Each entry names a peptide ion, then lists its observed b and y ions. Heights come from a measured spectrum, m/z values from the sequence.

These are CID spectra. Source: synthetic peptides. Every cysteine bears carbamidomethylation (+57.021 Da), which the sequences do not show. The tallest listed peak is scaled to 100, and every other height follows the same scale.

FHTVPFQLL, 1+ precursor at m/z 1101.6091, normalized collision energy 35
373.245	28	y3
386.182	4	b3
485.251	7	b4
520.313	1	y4
582.303	1	b5
617.366	100	y5
716.434	13	y6
729.372	3	b6
817.482	4	y7
857.430	19	b7
954.541	3	y8
970.515	49	b8

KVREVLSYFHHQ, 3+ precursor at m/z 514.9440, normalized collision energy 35
147.076	8	y1
192.640	1	b3(2+)
211.101	6	y3(2+)
228.171	13	b2
257.161	5	b4(2+)
284.135	16	y2
284.635	16	y4(2+)
306.695	4	b5(2+)
363.237	13	b6(2+)
366.167	7	y5(2+)
384.272	4	b3
406.753	8	b7(2+)
409.683	10	y6(2+)
421.194	13	y3
466.225	23	y7(2+)
488.285	37	b8(2+)
561.819	8	b9(2+)
568.263	21	y4
580.280	5	y9(2+)
612.383	11	b5
630.348	36	b10(2+)
658.331	8	y10(2+)
698.878	100	b11(2+)
707.865	25	y11(2+)
725.467	7	b6
731.326	12	y5
812.499	3	b7
818.358	18	y6
931.442	3	y7
975.562	1	b8
1122.631	1	b9
1259.690	1	b10

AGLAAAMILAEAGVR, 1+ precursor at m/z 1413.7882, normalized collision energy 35
402.246	54	y4
455.261	34	b6
586.302	93	b7
602.326	12	y6
699.386	100	b8
715.410	39	y7
812.470	77	b9
828.494	66	y8
883.507	38	b10
959.534	31	y9
1012.550	45	b11
1030.571	45	y10
1083.587	29	b12
1101.609	59	y11
1140.608	34	b13
1172.646	29	y12
1239.677	5	b14
1285.730	51	y13
1342.751	11	y14

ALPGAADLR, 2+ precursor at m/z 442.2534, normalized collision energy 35
175.119	1	y1
185.128	3	b2
282.181	1	b3
288.203	3	y2
301.666	1	y6(2+)
339.203	1	b4
350.193	100	y7(2+)
403.230	1	y3
406.735	1	y8(2+)
410.240	1	b5
474.267	1	y4
481.277	1	b6
545.304	1	y5
596.304	1	b7
602.326	1	y6
699.378	10	y7
709.388	1	b8
812.462	1	y8

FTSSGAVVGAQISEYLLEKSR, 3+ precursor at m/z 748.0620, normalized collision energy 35
249.123	8	b2
260.148	1	y4(2+)
262.151	2	y2
336.155	1	b3
373.232	1	y6(2+)
390.246	4	y3
423.187	2	b4
480.209	2	b5
519.285	3	y8(2+)
519.289	3	y4
551.246	4	b6
562.801	2	y9(2+)
619.343	4	y10(2+)
632.373	12	y5
650.314	7	b7
683.372	6	y11(2+)
718.891	12	y12(2+)
747.402	1	y13(2+)
796.936	100	y14(2+)
806.404	2	b9
846.470	66	y15(2+)
877.441	1	b10
908.520	4	y7
910.499	55	y17(2+)
991.017	1	b19(2+)
1005.500	1	b11
1037.563	2	y8
1118.584	1	b12
1124.595	6	y9
1205.616	1	b13
1237.679	2	y10
1365.737	1	y11
1436.774	1	y12
1493.796	1	y13
1497.722	1	b15
1592.864	1	y14
1723.890	1	b17
1852.933	1	b18

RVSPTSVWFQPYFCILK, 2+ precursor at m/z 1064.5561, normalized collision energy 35
343.209	1	b3
373.281	2	y3
440.262	1	b4
457.248	1	b8(2+)
530.782	1	b9(2+)
533.312	6	y4
541.309	2	b5
594.812	1	b10(2+)
608.315	1	y9(2+)
628.341	3	b6
643.338	1	b11(2+)
680.380	6	y5
701.355	1	y10(2+)
724.870	2	b12(2+)
727.410	15	b7
794.405	5	y12(2+)
798.404	3	b13(2+)
843.443	2	y6
844.929	1	y13(2+)
878.419	4	b14(2+)
893.455	1	y14(2+)
913.489	16	b8
934.961	4	b15(2+)
936.971	1	y15(2+)
940.496	45	y7
986.505	1	y16(2+)
991.503	3	b16(2+)
1060.557	1	b9
1068.555	1	y8
1188.616	100	b10
1215.623	8	y9
1285.669	2	b11
1401.702	14	y10
1448.732	14	b12
1500.771	2	y11
1587.803	1	y12
1595.801	17	b13
1755.831	7	b14
1785.903	2	y14
1868.915	14	b15
1872.935	1	y15
1972.004	1	y16
1981.999	9	b16

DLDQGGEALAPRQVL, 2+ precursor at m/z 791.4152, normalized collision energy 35
229.118	1	b2
231.170	1	y2
344.145	1	b3
359.229	1	y3
472.204	1	b4
515.330	1	y4
527.306	1	y10(2+)
529.225	1	b5
586.247	1	b6
612.304	100	b12(2+)
612.383	100	y5
619.846	3	y12(2+)
676.334	7	b13(2+)
677.360	4	y13(2+)
683.420	47	y6
715.289	5	b7
725.868	42	b14(2+)
733.902	1	y14(2+)
796.504	4	y7
867.541	7	y8
899.411	30	b9
970.448	67	b10
996.584	2	y9
1053.605	2	y10
1067.500	1	b11
1110.627	4	y11
1223.601	2	b12
1238.685	1	y12
1351.660	1	b13
1353.712	1	y13

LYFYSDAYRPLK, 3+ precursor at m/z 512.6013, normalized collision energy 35
147.113	1	y1
179.128	1	y3(2+)
257.179	1	y4(2+)
260.197	1	y2
277.155	8	b2
357.250	1	y3
374.229	1	y6(2+)
424.223	1	b3
431.743	1	y7(2+)
475.259	3	y8(2+)
556.790	9	y9(2+)
587.286	1	b4
590.277	1	b9(2+)
630.325	100	y10(2+)
676.414	1	y5
695.346	1	b11(2+)
711.856	11	y11(2+)
747.451	1	y6
789.345	1	b6
860.383	1	b7
862.478	1	y7
949.510	1	y8

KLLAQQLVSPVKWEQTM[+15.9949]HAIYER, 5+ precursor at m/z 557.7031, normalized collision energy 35
175.119	8	y1
178.139	1	b3(2+)
234.116	1	y3(2+)
242.186	7	b2
263.473	4	y6(3+)
277.687	14	b5(2+)
304.162	2	y2
312.485	4	y7(3+)
326.177	3	y5(2+)
341.716	43	b6(2+)
346.168	2	y8(3+)
355.270	18	b3
388.854	2	y9(3+)
394.706	4	y6(2+)
398.258	100	b7(2+)
426.307	39	b4
447.792	73	b8(2+)
467.225	13	y3
468.224	5	y7(2+)
491.308	49	b9(2+)
493.894	24	y11(3+)
554.366	1	b5
569.615	12	y13(3+)
580.309	7	y4
582.777	17	y9(2+)
583.673	8	b15(3+)
589.369	5	b11(2+)
617.356	8	b16(3+)
647.298	11	y10(2+)
651.346	14	y5
653.416	11	b12(2+)
666.368	25	b17(3+)
682.425	88	b6
701.695	84	y17(3+)
712.054	12	b18(3+)
740.338	12	y11(2+)
746.456	5	b13(2+)
773.428	6	b20(3+)
788.405	5	y6
795.509	48	b7
804.385	4	y12(2+)
810.746	3	y20(3+)
827.782	3	b21(3+)
848.441	1	y21(3+)
870.796	3	b22(3+)
886.135	2	y22(3+)
894.577	13	b8
902.446	3	y14(2+)
925.530	1	b16(2+)
935.440	1	y7
981.609	2	b9
995.496	1	y16(2+)
1036.488	1	y8
1067.578	1	b18(2+)
1164.547	1	y9
1177.730	1	b11
1215.615	1	y20(2+)

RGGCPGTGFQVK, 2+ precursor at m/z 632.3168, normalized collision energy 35
214.130	1	b2
246.181	13	y2
271.151	1	b3
293.132	1	b6(2+)
340.192	3	y6(2+)
343.656	1	b7(2+)
368.703	1	y7(2+)
372.166	4	b8(2+)
374.240	5	y3
417.229	5	y8(2+)
431.182	38	b4
445.701	22	b9(2+)
497.245	1	y9(2+)
509.730	21	b10(2+)
521.308	4	y4
528.235	5	b5
554.266	1	y11(2+)
559.264	18	b11(2+)
578.330	13	y5
585.256	10	b6
679.377	4	y6
686.304	27	b7
736.399	2	y7
743.325	39	b8
833.452	25	y8
890.394	45	b9
993.482	1	y9
1018.452	100	b10
1050.504	1	y10
1107.525	7	y11
1117.521	74	b11

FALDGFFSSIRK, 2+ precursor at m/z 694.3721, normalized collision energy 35
219.113	14	b2
303.214	7	y2
332.197	5	b3
369.219	2	y6(2+)
416.298	4	y3
442.753	1	y7(2+)
447.224	24	b4
471.264	29	y8(2+)
503.330	13	y4
504.245	7	b5
528.777	20	y9(2+)
585.319	72	y10(2+)
590.362	39	y5
620.838	29	y11(2+)
621.319	29	b11(2+)
651.314	6	b6
737.430	60	y6
798.382	2	b7
884.499	18	y7
885.414	11	b8
941.520	100	y8
972.446	1	b9
1056.547	38	y9
1085.530	1	b10
1169.631	15	y10
1240.668	1	y11
1241.631	7	b11

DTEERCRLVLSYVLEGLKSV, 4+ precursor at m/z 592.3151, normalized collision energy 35
205.118	3	y2
217.082	1	b2
252.163	1	y5(2+)
316.471	2	b7(3+)
316.684	2	y6(2+)
333.213	4	y3
346.124	1	b3
354.166	1	b8(3+)
373.226	12	y7(2+)
387.189	1	b9(3+)
396.153	1	b6(2+)
424.884	1	b10(3+)
446.297	4	y4
453.894	1	b11(3+)
474.204	1	b7(2+)
475.167	1	b4
503.319	35	y5
504.292	10	y9(2+)
508.249	2	b12(3+)
530.746	1	b8(2+)
541.272	9	b13(3+)
579.331	30	y15(3+)
604.350	1	y11(2+)
631.364	1	y16(3+)
632.361	21	y6
636.822	2	b10(2+)
640.988	10	b16(3+)
653.884	1	y12(2+)
674.379	1	y17(3+)
678.682	8	b17(3+)
680.338	2	b11(2+)
710.427	1	y13(2+)
717.393	1	y18(3+)
721.381	18	b18(3+)
745.445	15	y7
750.391	26	b19(3+)
751.075	15	y19(3+)
761.870	39	b12(2+)
788.477	1	y14(2+)
811.404	100	b13(2+)
844.514	1	y8
867.946	33	b14(2+)
868.492	33	y15(2+)
932.467	1	b15(2+)
946.543	1	y16(2+)
947.400	1	b7
960.978	7	b16(2+)
1007.577	1	y9
1017.520	21	b17(2+)
1060.484	1	b8
1075.586	1	y18(2+)
1081.567	1	b18(2+)
1094.609	1	y10